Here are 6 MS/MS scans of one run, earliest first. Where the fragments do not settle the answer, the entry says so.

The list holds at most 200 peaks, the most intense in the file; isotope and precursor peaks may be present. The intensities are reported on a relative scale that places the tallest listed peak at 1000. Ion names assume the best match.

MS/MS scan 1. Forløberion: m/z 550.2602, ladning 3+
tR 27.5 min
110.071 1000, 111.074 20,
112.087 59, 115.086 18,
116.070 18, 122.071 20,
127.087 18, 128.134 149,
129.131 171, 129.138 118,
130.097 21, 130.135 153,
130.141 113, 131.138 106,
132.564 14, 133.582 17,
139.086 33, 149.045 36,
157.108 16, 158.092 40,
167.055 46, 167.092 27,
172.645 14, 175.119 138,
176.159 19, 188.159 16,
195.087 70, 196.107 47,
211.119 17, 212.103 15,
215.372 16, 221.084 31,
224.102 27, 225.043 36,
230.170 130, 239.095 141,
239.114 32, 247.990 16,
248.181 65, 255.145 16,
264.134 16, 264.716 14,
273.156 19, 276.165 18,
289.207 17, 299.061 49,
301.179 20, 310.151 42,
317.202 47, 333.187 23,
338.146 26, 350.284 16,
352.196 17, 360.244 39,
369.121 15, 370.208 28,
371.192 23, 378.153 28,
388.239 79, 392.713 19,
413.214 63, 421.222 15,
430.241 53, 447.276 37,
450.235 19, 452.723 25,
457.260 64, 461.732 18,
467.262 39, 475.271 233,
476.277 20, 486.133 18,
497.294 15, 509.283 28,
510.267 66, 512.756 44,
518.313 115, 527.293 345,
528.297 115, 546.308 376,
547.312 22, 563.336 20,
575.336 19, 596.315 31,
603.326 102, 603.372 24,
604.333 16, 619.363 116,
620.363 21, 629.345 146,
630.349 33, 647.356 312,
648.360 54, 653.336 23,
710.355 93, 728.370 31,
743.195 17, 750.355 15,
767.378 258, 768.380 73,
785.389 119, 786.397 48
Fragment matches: immonium H at 110.071, immonium H iso1 at 111.074, immonium R-NH3 at 112.087, reporter at 128.134, reporter at 129.131, reporter at 129.138, reporter at 130.135, reporter at 130.141, reporter at 131.138, y1-H2O at 157.108, y1-NH3 at 158.092, int. HG-CO at 167.092, y1 at 175.119, int. HG at 195.087, int. TH-CO at 211.119, tag ion at 230.170, int. TH at 239.114, y5-H2O++ at 255.145, y2 at 276.165, a1 at 289.207, int. ATH at 310.151, b1 at 317.202, y3 at 333.187, a2 at 360.244, b2 at 388.239, b6++ at 392.713, y4-NH3 at 413.214, b7++ at 421.222, y4 at 430.241, a3 at 447.276, y10-H3PO4++ at 452.723, b3-H2O at 457.260, b3 at 475.271, b3 iso1 at 476.277, y5-H2O at 509.283, y5-NH3 at 510.267, b10-H3PO4++ at 512.756, a4 at 518.313, y5 at 527.293, y5 iso1 at 528.297, b4 at 546.308, b4 iso1 at 547.312, y6-H3PO4 at 596.315, a5 at 619.363, a5 iso1 at 620.363, b5-H2O at 629.345, b5-H2O iso1 at 630.349, b5 at 647.356, b5 iso1 at 648.360, y7-H3PO4 at 653.336, y8-H3PO4 at 710.355, y9-H3PO4 at 767.378, y9-H3PO4 iso1 at 768.380
First choice: (+229.16)-SASATHGGGS(+79.97)PPGTR, very strong, 99%

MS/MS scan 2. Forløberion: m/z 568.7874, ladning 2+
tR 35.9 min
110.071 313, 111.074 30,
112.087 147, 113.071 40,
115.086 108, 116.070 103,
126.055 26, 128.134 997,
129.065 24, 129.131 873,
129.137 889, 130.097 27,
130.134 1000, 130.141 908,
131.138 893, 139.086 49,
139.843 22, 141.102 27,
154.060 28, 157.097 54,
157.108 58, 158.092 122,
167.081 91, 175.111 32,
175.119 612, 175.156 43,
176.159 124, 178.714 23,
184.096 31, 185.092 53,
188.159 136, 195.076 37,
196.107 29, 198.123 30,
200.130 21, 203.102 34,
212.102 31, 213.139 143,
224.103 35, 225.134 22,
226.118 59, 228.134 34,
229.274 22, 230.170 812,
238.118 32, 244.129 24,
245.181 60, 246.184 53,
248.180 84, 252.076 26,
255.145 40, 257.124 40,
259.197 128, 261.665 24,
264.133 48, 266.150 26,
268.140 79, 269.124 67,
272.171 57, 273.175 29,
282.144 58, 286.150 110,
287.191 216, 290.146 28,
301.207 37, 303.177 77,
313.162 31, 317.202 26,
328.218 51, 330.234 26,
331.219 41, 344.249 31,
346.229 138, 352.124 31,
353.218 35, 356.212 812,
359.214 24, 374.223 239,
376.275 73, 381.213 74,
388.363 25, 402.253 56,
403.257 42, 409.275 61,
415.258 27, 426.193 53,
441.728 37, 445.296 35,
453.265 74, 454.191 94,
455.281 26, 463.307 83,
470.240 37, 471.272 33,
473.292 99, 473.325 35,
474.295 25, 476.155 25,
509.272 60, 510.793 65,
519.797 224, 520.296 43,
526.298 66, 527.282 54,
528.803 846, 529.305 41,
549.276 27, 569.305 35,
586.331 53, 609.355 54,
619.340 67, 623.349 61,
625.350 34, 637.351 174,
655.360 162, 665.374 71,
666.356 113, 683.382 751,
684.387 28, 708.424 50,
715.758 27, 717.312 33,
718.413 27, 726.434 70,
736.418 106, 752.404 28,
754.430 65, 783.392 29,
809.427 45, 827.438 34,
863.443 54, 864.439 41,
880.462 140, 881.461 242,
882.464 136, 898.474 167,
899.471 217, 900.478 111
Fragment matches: immonium R-NH3 at 112.087, reporter at 128.134, reporter at 129.131, reporter at 129.137, reporter at 130.134, reporter at 130.141, reporter at 131.138, y1-H2O at 157.108, y1-NH3 at 158.092, y1 at 175.119, tag ion at 230.170, a1 at 259.197, int. PPS-H2O at 264.133, int. PPS at 282.144, y2-NH3 at 286.150, b1 at 287.191, y2 at 303.177, b2-H3PO4 at 356.212, int. PPSV at 381.213, a2 at 426.193, b3-H3PO4 at 453.265, b2 at 454.191, y4-H2O at 471.272, int. PPSVQ at 509.272, precursor-H3PO4++ at 519.797, precursor-H3PO4++ iso1 at 520.296, y5 at 586.331, b5-H3PO4 at 637.351, y6-H2O at 665.374, y6-NH3 at 666.356, y6 at 683.382, y6 iso1 at 684.387, b5-H2O at 717.312, b6-H3PO4 at 736.418, y7-H3PO4 at 752.404
First choice: (+229.16)-GS(+79.97)PPSVQR, very strong, 99%

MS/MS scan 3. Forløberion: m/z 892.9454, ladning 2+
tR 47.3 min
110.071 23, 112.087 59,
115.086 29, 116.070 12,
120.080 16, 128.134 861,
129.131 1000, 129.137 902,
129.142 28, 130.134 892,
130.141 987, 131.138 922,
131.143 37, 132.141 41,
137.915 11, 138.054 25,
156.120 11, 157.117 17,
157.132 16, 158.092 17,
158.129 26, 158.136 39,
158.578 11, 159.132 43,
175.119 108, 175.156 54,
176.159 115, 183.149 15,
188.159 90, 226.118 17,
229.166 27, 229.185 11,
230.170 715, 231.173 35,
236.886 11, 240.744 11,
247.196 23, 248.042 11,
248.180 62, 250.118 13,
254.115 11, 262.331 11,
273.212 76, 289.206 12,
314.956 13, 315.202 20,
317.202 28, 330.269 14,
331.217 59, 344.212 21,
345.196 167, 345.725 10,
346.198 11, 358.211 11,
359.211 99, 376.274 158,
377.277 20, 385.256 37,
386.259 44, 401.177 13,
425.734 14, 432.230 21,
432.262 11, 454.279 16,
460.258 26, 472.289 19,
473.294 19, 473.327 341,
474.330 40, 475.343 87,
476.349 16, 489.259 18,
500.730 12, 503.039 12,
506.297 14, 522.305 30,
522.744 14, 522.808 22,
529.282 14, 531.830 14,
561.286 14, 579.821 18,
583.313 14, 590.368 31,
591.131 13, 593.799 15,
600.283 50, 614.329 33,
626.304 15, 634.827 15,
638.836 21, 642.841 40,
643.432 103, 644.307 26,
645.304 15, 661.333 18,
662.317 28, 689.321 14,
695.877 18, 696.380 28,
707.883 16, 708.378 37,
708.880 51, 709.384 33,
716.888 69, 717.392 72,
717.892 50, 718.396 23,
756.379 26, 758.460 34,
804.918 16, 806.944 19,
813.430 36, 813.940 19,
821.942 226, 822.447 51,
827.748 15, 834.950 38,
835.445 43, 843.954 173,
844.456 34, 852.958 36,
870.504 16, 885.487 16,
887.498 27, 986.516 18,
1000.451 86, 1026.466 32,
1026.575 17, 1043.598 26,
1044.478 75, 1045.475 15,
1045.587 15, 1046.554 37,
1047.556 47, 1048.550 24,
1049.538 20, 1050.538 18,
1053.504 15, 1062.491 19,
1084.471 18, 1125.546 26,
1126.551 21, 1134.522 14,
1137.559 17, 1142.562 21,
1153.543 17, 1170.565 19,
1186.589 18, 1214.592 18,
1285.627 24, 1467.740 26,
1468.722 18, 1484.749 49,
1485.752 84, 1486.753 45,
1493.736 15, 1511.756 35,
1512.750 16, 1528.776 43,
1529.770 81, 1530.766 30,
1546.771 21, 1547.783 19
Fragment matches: immonium R-NH3 at 112.087, reporter at 128.134, reporter at 129.131, reporter at 129.137, reporter at 129.142, reporter at 130.134, reporter at 130.141, reporter at 131.138, reporter at 131.143, reporter iso1 at 132.141, tag ion at 230.170, tag ion iso1 at 231.173, a1 at 331.217, b1 at 359.211, y1 at 376.274, y1 iso1 at 377.277, int. DRE at 401.177, a2 at 432.262, b2 at 460.258, y2 at 473.327, y2 iso1 at 474.330, y7++ at 522.305, b7-H3PO4++ at 522.744, y7++ iso1 at 522.808, b3-H3PO4 at 529.282, y8++ at 579.821, y9-H3PO4++ at 614.329, y4 at 643.432, b4-H3PO4 at 644.307, y5 at 758.460, precursor-H3PO4++ at 843.954, precursor-H3PO4++ iso1 at 844.456, y6 at 887.498, y7-NH3 at 1026.575, y7 at 1043.598, b7-H3PO4 at 1044.478, b7-H3PO4 iso1 at 1045.475, b9-H3PO4 at 1214.592
First choice: (+229.16)-ETS(+79.97)DREDGLPK(+229.16), very strong, 99%

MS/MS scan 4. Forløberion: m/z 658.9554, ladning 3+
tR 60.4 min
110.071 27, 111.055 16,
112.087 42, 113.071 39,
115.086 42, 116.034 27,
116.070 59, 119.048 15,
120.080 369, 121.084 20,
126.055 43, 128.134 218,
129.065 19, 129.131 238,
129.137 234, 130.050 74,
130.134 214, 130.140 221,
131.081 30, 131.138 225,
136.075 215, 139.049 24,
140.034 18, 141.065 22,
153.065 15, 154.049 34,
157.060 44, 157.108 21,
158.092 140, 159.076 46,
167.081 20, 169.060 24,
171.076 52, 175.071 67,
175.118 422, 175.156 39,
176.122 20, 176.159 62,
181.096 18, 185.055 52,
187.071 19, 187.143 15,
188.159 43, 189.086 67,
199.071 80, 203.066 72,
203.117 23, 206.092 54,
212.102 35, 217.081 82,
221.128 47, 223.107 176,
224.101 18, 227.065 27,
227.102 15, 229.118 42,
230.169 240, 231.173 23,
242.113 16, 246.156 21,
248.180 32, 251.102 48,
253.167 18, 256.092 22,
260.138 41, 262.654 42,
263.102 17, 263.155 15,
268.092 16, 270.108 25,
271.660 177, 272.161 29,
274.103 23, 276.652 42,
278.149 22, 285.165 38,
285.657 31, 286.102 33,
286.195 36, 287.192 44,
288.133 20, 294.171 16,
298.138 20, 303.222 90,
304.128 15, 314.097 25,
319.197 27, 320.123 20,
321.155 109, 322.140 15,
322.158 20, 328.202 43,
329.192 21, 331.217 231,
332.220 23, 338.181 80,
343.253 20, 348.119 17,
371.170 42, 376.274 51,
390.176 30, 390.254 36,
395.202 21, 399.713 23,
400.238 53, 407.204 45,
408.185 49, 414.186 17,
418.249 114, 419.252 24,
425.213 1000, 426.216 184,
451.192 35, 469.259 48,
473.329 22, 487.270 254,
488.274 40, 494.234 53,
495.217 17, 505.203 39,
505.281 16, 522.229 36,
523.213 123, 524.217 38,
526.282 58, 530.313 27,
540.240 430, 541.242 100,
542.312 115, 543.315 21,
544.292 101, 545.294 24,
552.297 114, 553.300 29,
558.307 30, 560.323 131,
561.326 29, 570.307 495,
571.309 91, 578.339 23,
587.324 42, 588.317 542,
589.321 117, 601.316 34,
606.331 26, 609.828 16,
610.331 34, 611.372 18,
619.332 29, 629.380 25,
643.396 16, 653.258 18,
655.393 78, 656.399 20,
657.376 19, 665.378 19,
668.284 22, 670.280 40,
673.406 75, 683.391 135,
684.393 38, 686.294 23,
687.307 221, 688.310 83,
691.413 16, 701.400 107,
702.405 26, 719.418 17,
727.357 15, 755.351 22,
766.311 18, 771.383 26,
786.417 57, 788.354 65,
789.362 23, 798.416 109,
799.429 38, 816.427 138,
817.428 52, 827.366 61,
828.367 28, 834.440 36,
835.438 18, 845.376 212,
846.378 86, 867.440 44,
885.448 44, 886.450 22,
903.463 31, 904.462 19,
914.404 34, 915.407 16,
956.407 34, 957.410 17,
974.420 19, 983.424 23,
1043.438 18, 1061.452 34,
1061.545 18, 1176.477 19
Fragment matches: immonium R-NH3 at 112.087, immonium F at 120.080, immonium F iso1 at 121.084, reporter at 128.134, reporter at 129.131, reporter at 129.137, reporter at 130.134, reporter at 130.140, int. GT-CO at 131.081, reporter at 131.138, immonium Y at 136.075, int. GT-H2O at 141.065, int. SS-H2O at 157.060, y1-H2O at 157.108, y1-NH3 at 158.092, int. GT at 159.076, int. EG-H2O at 169.060, int. ST-H2O at 171.076, int. SS at 175.071, y1 at 175.118, y1 iso1 at 176.122, int. N(+0.98)S-H2O at 185.055, int. EG at 187.071, int. ST at 189.086, int. N(+0.98)S at 203.066, int. SY-CO at 223.107, int. LD at 229.118, tag ion at 230.169, tag ion iso1 at 231.173, int. SY at 251.102, int. FN(+0.98) at 263.102, a1 at 303.222, y2-NH3 at 321.155, y2-NH3 iso1 at 322.158, b1 at 331.217, b1 iso1 at 332.220, y2 at 338.181, a2 at 390.254, b2-H2O at 400.238, y3-H2O at 407.204, y3-NH3 at 408.185, y7-H2O++ at 414.186, b2 at 418.249, b2 iso1 at 419.252, y3 at 425.213, y3 iso1 at 426.216, b3-H2O at 487.270, b3-H2O iso1 at 488.274, b3 at 505.281, y4-H2O at 522.229, y4-NH3 at 523.213, y4-NH3 iso1 at 524.217, y4 at 540.240, y4 iso1 at 541.242, b4-H2O at 588.317, b4-H2O iso1 at 589.321, b4 at 606.331, y5-NH3 at 670.280, y5 at 687.307, y5 iso1 at 688.310, a5 at 691.413, b5-H2O at 701.400, b5-H2O iso1 at 702.405, b5 at 719.418, y6 at 788.354, y6 iso1 at 789.362, b6-H2O at 816.427, b6-H2O iso1 at 817.428, y7-H2O at 827.366, y7-H2O iso1 at 828.367, b6 at 834.440, b6 iso1 at 835.438, y7 at 845.376, y7 iso1 at 846.378, b7-H3PO4 at 903.463, b7-H3PO4 iso1 at 904.462, y8-H2O at 956.407, y8-H2O iso1 at 957.410, y8 at 974.420, b7-H2O at 983.424, y9-H3PO4 at 1043.438
First choice: (+229.16)-TSSTLDS(+79.97)EGTFN(+0.98)SYR, strong, 90%

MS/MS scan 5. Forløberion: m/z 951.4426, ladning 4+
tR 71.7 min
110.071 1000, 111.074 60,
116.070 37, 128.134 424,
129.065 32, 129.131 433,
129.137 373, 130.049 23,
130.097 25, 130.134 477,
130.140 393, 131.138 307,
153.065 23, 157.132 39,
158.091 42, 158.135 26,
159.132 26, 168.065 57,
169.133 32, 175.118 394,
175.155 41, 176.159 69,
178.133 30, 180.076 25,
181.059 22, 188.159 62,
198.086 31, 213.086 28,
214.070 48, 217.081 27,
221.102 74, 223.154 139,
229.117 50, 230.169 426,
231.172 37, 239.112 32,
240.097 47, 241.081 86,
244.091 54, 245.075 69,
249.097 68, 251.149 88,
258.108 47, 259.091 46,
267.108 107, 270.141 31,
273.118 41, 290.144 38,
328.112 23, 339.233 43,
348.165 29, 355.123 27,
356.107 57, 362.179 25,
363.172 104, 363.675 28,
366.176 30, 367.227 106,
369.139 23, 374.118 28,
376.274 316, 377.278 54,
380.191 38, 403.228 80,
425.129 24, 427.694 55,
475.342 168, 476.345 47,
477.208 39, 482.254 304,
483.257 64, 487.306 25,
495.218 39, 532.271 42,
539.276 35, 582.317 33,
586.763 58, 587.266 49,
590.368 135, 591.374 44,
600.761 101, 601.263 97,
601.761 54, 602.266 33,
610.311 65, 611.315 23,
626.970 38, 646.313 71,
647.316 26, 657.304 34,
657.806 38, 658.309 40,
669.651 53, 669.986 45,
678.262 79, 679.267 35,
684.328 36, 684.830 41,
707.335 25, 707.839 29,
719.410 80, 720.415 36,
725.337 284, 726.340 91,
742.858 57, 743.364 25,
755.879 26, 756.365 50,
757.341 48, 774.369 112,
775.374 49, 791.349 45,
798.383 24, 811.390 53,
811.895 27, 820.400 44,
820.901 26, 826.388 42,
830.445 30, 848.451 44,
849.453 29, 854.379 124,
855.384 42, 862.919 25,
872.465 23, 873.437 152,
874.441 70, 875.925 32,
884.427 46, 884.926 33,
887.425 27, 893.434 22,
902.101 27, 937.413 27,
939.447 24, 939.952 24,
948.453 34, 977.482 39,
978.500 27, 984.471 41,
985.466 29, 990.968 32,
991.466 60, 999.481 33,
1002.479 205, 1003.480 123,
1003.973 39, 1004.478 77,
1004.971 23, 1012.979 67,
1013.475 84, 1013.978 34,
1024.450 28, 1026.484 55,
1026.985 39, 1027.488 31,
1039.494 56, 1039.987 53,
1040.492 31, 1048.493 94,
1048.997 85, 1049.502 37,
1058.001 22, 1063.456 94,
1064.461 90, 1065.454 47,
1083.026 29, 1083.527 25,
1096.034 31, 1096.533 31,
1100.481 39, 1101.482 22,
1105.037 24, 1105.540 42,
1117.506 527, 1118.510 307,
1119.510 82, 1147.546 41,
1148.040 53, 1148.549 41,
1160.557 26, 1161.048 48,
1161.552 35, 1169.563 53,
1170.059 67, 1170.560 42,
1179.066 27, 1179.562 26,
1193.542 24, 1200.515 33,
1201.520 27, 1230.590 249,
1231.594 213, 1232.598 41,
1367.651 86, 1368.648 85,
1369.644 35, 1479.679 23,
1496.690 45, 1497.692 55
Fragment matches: immonium H at 110.071, immonium H iso1 at 111.074, reporter at 128.134, int. GA at 129.065, reporter at 129.131, reporter at 129.137, reporter at 130.134, reporter at 130.140, reporter at 131.138, y1-NH3 at 158.091, y1 at 175.118, int. DE-CO at 217.081, int. HI-CO at 223.154, int. ID at 229.117, tag ion at 230.169, tag ion iso1 at 231.172, int. EH-CO at 239.112, int. EQ-H2O at 240.097, int. NE at 244.091, int. DE at 245.075, int. EH-H2O at 249.097, int. HI at 251.149, int. EQ at 258.108, int. EH at 267.108, b3++ at 270.141, y2-NH3 at 273.118, y2 at 290.144, a1 at 339.233, int. IEH-H2O at 362.179, b5++ at 363.172, b5++ iso1 at 363.675, int. HID at 366.176, b1 at 367.227, int. IEH at 380.191, y3 at 403.228, b6++ at 427.694, b2 at 482.254, b2 iso1 at 483.257, int. EK(+229.16) at 487.306, int. EHID at 495.218, y4 at 532.271, b3 at 539.276, a4 at 582.317, b4 at 610.311, b4 iso1 at 611.315, y5 at 646.313, y5 iso1 at 647.316, y11++ at 684.328, y11++ iso1 at 684.830, b5 at 725.337, b5 iso1 at 726.340, b10-H3PO4++ at 755.879, y6-H2O at 756.365, y6-NH3 at 757.341, y6 at 774.369, y6 iso1 at 775.374, b11-H3PO4++ at 820.400, b11-H3PO4++ iso1 at 820.901, a6 at 826.388, b6 at 854.379, b6 iso1 at 855.384, y7 at 873.437, y7 iso1 at 874.441, b12-H3PO4++ at 884.427, b12-H3PO4++ iso1 at 884.926, b7-H2O at 937.413, b13-H3PO4++ at 948.453, y8-H2O at 984.471, y8-H2O iso1 at 985.466, y8 at 1002.479, y8 iso1 at 1003.480, y8 iso2 at 1004.478, b14-H3PO4++ at 1012.979, b14-H3PO4++ iso1 at 1013.475, b14-H3PO4++ iso2 at 1013.978, b8-H3PO4 at 1024.450, b15-H3PO4++ at 1048.493, b15-H3PO4++ iso1 at 1048.997, b15-H3PO4++ iso2 at 1049.502, y9-NH3 at 1100.481, y9-NH3 iso1 at 1101.482, b16-H3PO4++ at 1105.037, b16-H3PO4++ iso1 at 1105.540, y9 at 1117.506, y9 iso1 at 1118.510, y9 iso2 at 1119.510, b17-H3PO4++ at 1169.563, b17-H3PO4++ iso1 at 1170.059, b17-H3PO4++ iso2 at 1170.560, y10 at 1230.590, y10 iso1 at 1231.594, y10 iso2 at 1232.598, y11 at 1367.651, y11 iso1 at 1368.648, y11 iso2 at 1369.644, y12 at 1496.690, y12 iso1 at 1497.692
First choice: (+229.16)-HDGADETS(+79.97)EK(+229.16)EQQEAIEHIDEVQNEIDR, weak, 60% or (+229.16)-HDGADET(+79.97)SEK(+229.16)EQQEAIEHIDEVQNEIDR, very weak, 35%

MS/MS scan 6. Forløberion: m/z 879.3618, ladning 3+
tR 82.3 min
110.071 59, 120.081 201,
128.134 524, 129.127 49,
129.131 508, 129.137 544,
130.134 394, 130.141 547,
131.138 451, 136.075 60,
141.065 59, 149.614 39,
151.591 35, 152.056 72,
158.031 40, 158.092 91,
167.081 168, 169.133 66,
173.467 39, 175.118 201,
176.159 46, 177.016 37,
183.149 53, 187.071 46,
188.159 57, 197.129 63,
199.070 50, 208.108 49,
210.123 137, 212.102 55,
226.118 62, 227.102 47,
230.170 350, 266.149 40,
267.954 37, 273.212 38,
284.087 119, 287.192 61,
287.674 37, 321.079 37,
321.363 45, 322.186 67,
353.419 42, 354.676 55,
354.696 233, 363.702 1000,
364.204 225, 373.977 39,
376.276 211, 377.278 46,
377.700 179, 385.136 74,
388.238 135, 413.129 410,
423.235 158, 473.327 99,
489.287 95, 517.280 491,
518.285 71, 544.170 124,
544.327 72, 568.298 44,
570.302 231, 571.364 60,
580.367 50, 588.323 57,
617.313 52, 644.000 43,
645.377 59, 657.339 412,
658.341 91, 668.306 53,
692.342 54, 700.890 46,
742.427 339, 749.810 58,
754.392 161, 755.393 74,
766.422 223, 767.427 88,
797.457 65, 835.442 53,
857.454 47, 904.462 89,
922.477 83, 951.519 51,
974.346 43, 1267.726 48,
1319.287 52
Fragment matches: immonium F at 120.081, reporter at 128.134, reporter at 129.127, reporter at 129.131, reporter at 129.137, reporter at 130.134, reporter at 130.141, reporter at 131.138, y1-NH3 at 158.092, y1 at 175.118, tag ion at 230.170, b1 at 287.192, y2 at 322.186, b2 at 388.238, y3 at 423.235, a3 at 489.287, b3 at 517.280, b3 iso1 at 518.285, y4 at 570.302, b4 at 588.323, b5-H3PO4 at 657.339, b5-H3PO4 iso1 at 658.341, b6-H3PO4 at 754.392, b6-H3PO4 iso1 at 755.393, y6 at 766.422, y6 iso1 at 767.427, y7-H3PO4 at 835.442, y8-H3PO4 at 922.477
First choice: (+229.16)-GTEAS(+79.97)PPQNNSGS(+79.97)SS(+79.97)PVFTFR, weak, 50% or (+229.16)-GTEAS(+79.97)PPQNNS(+79.97)GSSS(+79.97)PVFTFR, weak, 40%

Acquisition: Sample species: Homo sapiens. Sample details: strain: KKU-213; material: biliary tract cancer cells; extract: IMAC phosphopeptide enrichment. The digestion used trypsin. The spectra were recorded on Q Exactive.